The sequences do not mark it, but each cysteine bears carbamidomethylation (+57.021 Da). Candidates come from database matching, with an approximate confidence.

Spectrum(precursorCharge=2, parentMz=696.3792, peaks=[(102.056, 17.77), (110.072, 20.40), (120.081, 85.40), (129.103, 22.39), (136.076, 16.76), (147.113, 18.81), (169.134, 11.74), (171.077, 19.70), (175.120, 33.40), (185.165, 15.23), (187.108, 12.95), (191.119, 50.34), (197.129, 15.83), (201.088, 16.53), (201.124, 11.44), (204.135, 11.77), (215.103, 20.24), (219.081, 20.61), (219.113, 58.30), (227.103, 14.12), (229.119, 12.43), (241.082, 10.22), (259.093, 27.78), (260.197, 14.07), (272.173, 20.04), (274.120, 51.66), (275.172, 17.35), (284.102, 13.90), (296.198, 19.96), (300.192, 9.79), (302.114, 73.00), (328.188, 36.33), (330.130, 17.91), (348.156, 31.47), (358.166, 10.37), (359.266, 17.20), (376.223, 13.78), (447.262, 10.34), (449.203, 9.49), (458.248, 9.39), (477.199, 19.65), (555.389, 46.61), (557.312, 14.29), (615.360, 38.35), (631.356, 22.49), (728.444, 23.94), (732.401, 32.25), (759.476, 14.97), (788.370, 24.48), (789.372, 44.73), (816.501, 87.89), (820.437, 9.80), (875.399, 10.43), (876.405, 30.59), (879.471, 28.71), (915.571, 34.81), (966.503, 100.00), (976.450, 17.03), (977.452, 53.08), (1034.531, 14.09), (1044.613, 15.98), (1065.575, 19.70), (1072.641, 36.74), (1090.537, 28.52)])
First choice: FAEEVGGFPVVLK (99%)
PTMs: none | Chemical formula: C67H102N14O18 | Calculated mass: 1390.7497 Da | Precursor error: -4.2 ppm | Share of listed intensity explained: 35% | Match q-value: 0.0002 | From protein: N5-carboxyaminoimidazole ribonucleotide synthase (purK, A0ABY3Z505) | Neutral mass: 1390.744 Da | Order not fixed by the main ion series: F1-A2, G7-F8, P9-V10
Peaks accounted for: 102.056 [imm(E)], 120.081 [imm(F)], 129.103 [y1-H2O], 147.113 [y1], 191.119 [a2], 219.113 [b2], 260.197 [y2], 296.198 [int PVV], 330.130 [int AEE], 348.156 [b3], 359.266 [y3], 449.203 [a4], 477.199 [b4], 555.389 [y5], 759.476 [y7], 816.501 [y8], 915.571 [y9], 1044.613 [y10]

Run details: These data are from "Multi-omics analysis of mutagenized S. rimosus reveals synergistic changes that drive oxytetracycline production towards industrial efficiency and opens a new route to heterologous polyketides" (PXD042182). The specimen is from Streptomyces rimosus subsp. rimosus. Recorded for this sample: material: cells. Digestion was done with trypsin. MS instrument: Q Exactive HF. Fragment m/z values are singly charged equivalents where a charge could be assigned, and as recorded otherwise.